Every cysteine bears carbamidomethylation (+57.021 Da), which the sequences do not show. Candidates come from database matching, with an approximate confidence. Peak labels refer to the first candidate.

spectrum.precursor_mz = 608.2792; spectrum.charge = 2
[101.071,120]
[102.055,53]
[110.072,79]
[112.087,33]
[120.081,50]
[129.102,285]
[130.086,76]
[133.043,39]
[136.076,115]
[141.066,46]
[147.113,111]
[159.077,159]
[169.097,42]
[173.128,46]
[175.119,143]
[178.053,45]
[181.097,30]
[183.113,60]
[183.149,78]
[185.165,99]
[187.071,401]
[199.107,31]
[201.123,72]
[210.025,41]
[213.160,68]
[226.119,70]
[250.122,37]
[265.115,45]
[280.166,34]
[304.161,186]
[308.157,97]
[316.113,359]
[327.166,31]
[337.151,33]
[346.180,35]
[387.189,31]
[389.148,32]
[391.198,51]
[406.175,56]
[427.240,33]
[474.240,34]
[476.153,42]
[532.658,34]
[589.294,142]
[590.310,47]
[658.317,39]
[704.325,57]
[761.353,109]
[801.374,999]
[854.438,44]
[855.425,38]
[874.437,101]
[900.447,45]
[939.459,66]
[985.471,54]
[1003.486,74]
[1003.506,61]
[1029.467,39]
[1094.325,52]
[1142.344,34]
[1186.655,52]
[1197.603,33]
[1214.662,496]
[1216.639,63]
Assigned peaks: Imm-E at 102.055 | Imm-R-NH3 at 112.087 | a2 at 159.077 | y1 at 175.119 | b2 at 187.071 | y2 at 304.161 | b3 at 316.113 | y5 at 589.294 | y6 at 704.325 | y7 at 801.374 | y8 at 900.447
Candidates, best first:
- GEEVPDAVDER (confident, 99%)
Chemical formula: C49H78N14O22
Error: +1.9 ppm
Matched intensity: 42%
Cleavages seen: 7 of 10
Observed mass: 1214.544 Da

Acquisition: Proteolysis was carried out with trypsin. Processing: isotope clusters collapsed and converted to charge 1; other peaks left as measured.